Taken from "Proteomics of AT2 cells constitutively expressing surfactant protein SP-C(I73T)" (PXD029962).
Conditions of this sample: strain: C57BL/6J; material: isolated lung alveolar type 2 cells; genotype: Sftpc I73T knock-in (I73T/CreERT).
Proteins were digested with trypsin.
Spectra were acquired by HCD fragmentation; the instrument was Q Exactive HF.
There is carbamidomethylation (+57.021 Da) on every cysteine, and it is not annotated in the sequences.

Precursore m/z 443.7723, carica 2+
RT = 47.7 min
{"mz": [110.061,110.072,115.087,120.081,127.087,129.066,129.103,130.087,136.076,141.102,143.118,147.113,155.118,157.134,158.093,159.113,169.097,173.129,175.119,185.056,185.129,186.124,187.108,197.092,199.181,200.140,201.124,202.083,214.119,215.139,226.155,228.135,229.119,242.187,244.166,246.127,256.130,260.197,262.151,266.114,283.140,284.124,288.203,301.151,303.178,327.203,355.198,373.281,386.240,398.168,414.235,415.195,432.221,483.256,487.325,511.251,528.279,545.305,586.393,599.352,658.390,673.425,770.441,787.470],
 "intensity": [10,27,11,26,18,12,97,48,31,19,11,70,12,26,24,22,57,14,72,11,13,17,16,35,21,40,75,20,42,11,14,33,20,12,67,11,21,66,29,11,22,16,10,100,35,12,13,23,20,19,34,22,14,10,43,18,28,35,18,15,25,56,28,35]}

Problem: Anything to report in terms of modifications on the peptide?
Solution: Modifications to report: none.

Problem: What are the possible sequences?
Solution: VNSVNILK
Confidence: 99%
Alternatives: none close

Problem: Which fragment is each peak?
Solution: y1 147.113, y2 260.197, y3 373.281, y4 487.325, y4++ 244.166, y5 586.393, y6 673.425, y7 787.470, b2 214.119, b3 301.151, y1-H2O 129.103, y1-NH3 130.087, y2-H2O 242.187, y7-NH3 770.441, b2-NH3 197.092, b3-H2O 283.140, b3-NH3 284.124, a2 186.124, int. VNI 327.203, int. SVNI 414.235, int. NSVN 415.195